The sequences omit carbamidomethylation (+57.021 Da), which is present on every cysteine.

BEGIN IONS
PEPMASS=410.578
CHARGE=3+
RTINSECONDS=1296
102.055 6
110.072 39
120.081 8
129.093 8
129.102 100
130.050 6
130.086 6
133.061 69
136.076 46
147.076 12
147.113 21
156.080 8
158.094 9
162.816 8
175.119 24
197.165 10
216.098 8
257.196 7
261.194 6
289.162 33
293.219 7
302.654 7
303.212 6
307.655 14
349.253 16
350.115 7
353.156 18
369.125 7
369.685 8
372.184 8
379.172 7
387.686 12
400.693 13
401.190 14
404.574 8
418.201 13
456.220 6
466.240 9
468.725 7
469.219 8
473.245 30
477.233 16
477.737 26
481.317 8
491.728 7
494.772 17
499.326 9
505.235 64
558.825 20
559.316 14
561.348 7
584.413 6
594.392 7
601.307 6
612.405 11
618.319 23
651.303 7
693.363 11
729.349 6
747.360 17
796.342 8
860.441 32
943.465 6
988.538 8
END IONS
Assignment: LKKLELSENR, probability 99%
Molecular formula: C53H96N16O17
Monoisotopic mass: 1228.7139 Da
Backbone bonds with an ion: 9 of 9
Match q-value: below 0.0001
Protein match: Acidic leucine-rich nuclear phosphoprotein 32 family member B (ANP32B, Q92688)
Order not shown by the fragments: none
Explained peaks: imm(E) = 102.06 | y(1)-NH3 = 158.09 | y(1) = 175.12 | y(2) = 289.16 | precursor-H2O+++ = 404.57 | y(3) = 418.20 | y(8)++ = 494.77 | y(4) = 505.24 | y(9)++ = 558.83 | a(5) = 584.41 | b(5)-H2O = 594.39 | b(5) = 612.41 | y(5) = 618.32 | y(6)-H2O = 729.35 | y(6) = 747.36 | y(7) = 860.44 | y(8) = 988.54

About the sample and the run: The sample under study is from Homo sapiens. Sample details: treatment: untreated. Digestion enzyme: trypsin. For these measurements the instrument was Orbitrap Exploris 240 and fragmentation was done by HCD.